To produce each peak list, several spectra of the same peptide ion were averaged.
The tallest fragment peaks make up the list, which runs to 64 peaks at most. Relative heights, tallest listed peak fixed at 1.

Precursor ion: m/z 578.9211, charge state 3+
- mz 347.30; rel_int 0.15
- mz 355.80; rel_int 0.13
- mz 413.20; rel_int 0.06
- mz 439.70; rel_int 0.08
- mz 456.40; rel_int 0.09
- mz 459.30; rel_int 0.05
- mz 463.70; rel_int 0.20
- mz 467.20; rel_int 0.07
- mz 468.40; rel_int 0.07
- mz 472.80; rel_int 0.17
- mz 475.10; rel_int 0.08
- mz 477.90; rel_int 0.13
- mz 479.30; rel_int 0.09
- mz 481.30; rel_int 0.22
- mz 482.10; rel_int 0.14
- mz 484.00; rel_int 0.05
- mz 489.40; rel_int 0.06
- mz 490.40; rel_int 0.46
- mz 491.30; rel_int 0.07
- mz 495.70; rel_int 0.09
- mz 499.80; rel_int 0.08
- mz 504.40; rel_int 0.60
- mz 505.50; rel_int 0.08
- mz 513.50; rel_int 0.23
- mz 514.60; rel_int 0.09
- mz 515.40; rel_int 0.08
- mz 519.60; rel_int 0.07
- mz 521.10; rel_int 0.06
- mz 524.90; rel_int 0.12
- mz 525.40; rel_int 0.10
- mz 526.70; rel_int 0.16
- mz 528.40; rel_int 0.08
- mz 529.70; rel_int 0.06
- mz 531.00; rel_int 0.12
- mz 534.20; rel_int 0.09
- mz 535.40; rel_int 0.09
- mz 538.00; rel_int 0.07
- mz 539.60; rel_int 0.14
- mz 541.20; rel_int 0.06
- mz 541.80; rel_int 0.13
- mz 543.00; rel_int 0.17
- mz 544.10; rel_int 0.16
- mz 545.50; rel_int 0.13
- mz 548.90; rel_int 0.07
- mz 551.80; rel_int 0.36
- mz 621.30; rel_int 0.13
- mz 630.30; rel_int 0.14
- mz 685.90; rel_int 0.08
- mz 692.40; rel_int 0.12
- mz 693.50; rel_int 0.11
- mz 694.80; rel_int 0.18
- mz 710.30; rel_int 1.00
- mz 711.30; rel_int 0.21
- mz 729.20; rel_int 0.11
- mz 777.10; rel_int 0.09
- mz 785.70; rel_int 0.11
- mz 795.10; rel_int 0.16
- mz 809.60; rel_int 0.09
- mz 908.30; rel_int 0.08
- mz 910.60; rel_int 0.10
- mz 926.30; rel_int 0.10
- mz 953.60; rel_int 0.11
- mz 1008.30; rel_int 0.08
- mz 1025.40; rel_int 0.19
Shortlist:
1. HAEENEDTVM(ox)SESLK	very high
Modifications: oxidation on M10; Molecular formula: C69H111N19O31S; Backbone bonds with an ion: 6 of 14; Source protein: Protein bcp1 (bcp1, O74907); Protein positions: 5-19; Species: Schizosaccharomyces pombe
Fragment annotation:
y3: 347.30
b6^2 or y6^2: 355.80
b7^2: 413.20
y4-17: 459.30
b8^2: 463.70
b4: 467.20
b9-18^2 or y9-18^2: 504.40
y9^2 or b9^2: 513.50
b11^2: 630.30
b12-18^2: 685.90
b12^2: 694.80
y6 or b6: 710.30
b14^2: 795.10
b8-18: 908.30
b8: 926.30
b9 or y9: 1025.40

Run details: Sampled organism(s): Schizosaccharomyces pombe. For these spectra the fragmentation method was CID. Fragments were measured at unit resolution, so match them within 0.5 m/z.